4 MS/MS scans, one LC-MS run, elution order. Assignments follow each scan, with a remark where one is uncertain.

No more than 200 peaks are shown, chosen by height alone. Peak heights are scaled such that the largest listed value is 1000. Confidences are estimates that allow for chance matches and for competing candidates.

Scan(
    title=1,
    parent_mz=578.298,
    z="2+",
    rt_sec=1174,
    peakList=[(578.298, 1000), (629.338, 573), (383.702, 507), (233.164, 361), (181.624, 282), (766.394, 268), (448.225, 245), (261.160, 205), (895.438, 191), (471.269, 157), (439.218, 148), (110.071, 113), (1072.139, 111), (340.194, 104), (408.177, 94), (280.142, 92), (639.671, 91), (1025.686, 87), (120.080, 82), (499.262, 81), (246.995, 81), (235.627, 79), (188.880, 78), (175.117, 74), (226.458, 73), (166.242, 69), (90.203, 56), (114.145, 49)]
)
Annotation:
175.117	y1 +R
471.269	y4 +PAQ
629.338	y6 +GT
766.394	y7 +H
383.702	y7²⁺
895.438	y8 +E
448.225	y8²⁺
261.160	b2 +FI
439.218	y8-H2O²⁺
233.164	a2
578.298	parent²⁺
110.071	immonium H
120.080	immonium F
ID: FIEHGTPAQR, probable, 90%

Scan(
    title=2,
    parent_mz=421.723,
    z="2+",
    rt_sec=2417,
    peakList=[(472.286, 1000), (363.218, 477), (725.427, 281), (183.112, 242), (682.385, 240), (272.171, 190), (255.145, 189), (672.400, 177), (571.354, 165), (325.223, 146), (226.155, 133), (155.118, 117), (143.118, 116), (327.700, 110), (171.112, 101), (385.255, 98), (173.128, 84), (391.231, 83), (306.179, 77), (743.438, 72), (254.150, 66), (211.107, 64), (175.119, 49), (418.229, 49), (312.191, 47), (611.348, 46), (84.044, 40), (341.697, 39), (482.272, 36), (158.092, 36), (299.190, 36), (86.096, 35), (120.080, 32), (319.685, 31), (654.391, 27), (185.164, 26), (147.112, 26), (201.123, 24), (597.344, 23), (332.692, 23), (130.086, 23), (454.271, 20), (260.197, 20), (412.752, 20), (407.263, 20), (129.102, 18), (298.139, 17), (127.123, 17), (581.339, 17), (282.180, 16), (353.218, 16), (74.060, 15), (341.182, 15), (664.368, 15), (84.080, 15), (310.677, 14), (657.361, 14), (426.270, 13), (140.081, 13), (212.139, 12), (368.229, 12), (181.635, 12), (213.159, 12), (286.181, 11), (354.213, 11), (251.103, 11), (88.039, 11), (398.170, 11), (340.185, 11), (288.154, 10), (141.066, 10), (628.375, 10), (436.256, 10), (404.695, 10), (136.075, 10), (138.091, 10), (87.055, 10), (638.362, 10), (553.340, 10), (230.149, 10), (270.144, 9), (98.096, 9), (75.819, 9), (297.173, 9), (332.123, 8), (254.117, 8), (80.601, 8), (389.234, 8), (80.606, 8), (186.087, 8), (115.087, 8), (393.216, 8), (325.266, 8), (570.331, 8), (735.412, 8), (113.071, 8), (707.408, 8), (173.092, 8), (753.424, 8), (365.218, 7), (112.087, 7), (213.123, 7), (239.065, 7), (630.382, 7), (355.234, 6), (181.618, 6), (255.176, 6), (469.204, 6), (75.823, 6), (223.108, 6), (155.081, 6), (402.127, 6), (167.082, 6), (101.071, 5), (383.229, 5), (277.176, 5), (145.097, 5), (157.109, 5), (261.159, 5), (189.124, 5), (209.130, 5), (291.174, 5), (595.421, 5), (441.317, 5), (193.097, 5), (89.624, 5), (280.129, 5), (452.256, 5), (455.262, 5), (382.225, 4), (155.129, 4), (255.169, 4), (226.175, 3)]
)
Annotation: no ion series assigned
ID: none found
Seems to contain ions of: VATVSLPR [z=2] - b2 171.112, y1 175.119, y2 272.171, y3 385.255, y4 472.286, y5 571.354, y6 672.400, y7 743.438

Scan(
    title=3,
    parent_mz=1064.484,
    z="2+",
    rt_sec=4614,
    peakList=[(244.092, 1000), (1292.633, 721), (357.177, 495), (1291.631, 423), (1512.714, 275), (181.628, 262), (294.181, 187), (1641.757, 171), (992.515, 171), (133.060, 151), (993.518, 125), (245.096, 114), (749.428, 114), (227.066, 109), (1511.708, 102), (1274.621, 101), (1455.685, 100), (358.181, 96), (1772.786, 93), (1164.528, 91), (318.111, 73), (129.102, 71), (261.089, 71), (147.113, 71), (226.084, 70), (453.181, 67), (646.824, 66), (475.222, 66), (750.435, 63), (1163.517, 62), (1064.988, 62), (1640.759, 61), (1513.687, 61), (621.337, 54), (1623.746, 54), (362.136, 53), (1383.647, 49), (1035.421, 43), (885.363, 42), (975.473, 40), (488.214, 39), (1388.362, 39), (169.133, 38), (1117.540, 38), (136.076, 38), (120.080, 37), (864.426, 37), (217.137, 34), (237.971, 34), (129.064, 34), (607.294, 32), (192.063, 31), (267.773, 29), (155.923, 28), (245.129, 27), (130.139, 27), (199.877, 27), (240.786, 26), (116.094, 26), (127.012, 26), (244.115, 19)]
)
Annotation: no ion series assigned
ID: unidentified

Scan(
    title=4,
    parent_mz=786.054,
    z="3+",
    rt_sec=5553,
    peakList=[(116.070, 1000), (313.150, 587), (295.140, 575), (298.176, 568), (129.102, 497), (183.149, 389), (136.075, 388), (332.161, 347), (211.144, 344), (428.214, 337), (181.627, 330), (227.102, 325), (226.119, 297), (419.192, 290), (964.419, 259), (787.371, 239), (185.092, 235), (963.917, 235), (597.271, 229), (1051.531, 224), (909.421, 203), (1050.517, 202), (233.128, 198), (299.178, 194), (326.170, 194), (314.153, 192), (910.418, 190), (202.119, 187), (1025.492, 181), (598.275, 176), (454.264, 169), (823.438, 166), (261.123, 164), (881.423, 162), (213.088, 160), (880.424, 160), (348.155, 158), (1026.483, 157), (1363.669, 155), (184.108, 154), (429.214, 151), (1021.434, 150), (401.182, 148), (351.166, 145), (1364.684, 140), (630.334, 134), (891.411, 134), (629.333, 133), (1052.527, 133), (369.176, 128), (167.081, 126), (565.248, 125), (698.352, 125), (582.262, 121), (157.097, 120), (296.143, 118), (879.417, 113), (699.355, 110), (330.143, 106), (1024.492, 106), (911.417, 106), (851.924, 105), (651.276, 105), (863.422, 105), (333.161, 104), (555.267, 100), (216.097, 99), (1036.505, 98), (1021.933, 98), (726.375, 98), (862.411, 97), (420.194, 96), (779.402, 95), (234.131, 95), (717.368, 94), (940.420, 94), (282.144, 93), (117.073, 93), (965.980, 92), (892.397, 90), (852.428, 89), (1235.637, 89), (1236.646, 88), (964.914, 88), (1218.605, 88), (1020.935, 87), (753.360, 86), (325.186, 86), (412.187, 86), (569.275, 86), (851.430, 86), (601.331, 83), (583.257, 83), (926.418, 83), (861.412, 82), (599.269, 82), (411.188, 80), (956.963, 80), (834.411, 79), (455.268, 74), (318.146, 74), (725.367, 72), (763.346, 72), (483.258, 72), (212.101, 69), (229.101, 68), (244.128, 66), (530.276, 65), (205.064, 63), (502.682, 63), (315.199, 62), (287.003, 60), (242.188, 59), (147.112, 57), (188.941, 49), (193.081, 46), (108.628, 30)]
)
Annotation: no ion series assigned
ID: none found

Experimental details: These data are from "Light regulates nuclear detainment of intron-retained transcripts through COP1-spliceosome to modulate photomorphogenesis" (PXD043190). Organism of origin: Arabidopsis thaliana. The sample: genotype: DCS2 overexpression (YFP tag); treatment: immunoprecipitation bait DCS2 (YFP tag). Protease: trypsin. Instrument and fragmentation method: Orbitrap Fusion, HCD.